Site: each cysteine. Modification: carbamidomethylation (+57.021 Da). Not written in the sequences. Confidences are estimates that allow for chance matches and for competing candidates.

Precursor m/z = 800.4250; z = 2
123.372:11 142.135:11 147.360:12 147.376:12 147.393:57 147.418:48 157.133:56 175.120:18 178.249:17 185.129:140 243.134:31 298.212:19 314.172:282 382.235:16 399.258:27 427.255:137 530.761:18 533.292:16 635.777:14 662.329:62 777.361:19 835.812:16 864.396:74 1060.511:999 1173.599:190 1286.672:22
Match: ALEILPVSDEMVQR (99%)
Monoisotopic mass: 1598.8338 Da
Cleavages seen: 9 of 13
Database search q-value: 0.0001
Precursor neutral mass: 1598.835 Da
Peak assignments: y1 (175.120), y4 (533.292), y5 (662.329), y6 (777.361), y7 (864.396), y9 (1060.511), y9^2+ (530.761), y10 (1173.599), y11 (1286.672), b2 (185.129), b3 (314.172), b4 (427.255), a2 (157.133), a4 (399.258), LE internal (243.134)

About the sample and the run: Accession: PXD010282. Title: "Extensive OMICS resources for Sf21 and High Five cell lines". The study covers Spodoptera frugiperda and Trichoplusia ni. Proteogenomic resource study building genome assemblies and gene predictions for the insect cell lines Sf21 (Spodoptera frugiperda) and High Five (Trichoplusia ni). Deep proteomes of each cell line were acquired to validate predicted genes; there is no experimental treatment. The sample: strain: High Five; material: cells; extract: tryptic peptides, high pH reversed-phase prefractionated; method: MaxQuant Andromeda peak list, HCD FTMS. The sample was digested using trypsin. Note that fragments of known charge are reported as if singly charged.